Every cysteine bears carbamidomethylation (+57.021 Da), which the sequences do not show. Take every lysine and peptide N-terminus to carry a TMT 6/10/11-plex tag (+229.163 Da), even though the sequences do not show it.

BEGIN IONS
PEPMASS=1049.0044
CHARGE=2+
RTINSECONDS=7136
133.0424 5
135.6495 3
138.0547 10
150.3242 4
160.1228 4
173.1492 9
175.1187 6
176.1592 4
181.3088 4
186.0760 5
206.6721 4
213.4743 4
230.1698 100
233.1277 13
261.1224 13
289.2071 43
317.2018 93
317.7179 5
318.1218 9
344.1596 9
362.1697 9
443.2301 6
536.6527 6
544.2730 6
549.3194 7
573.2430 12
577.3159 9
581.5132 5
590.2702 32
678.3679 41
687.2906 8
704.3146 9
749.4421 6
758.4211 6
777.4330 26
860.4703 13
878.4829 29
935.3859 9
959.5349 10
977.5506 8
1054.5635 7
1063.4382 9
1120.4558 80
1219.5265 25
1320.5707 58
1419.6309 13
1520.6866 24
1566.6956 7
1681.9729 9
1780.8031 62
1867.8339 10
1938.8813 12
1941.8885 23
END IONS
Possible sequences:
1) SPYTVTVGQACNPSACR: confident
PTMs: only the fixed ones; Molecular formula: C84[13C]4H142N25[15N]O29S2; Error: -1.9 ppm; Intensity explained: 84%; Backbone bonds with an ion: 11 of 16; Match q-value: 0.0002; Taxon: Homo sapiens; Observed mass: 2095.994 Da; Residues whose order the peaks leave open: P2-Y3, A10-C11, P13-C16
What each peak is: cleaved tag at 230.1698; b1 at 317.2018; y10 at 1120.4558; y16 at 1780.8031; y12 at 1320.5707; a1 at 289.2071; b4 at 678.3679; y5 at 590.2702; b6 at 878.4829; b5 at 777.4330; y11 at 1219.5265; y14 at 1520.6866; internal PY at 261.1224; internal PY-CO at 233.1277; b6-H2O at 860.4703; y13 at 1419.6309; y5-NH3 at 573.2430; b7-H2O at 959.5349; internal PYT-H2O at 344.1596; y2-NH3 at 318.1218; y6 at 704.3146; y8 at 935.3859; y9 at 1063.4382; b3 at 577.3159; internal PYT at 362.1697; y6-NH3 at 687.2906; b7 at 977.5506; a3 at 549.3194; y1 at 175.1187; a5 at 749.4421; immonium C(cam) at 133.0424

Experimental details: Source organism: Homo sapiens. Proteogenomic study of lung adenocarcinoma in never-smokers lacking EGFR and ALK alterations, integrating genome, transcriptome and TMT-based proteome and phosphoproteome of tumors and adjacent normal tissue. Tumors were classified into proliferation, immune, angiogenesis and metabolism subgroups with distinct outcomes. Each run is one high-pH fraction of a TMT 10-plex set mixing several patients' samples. enzyme=trypsin. Data were collected with HCD fragmentation on Q Exactive.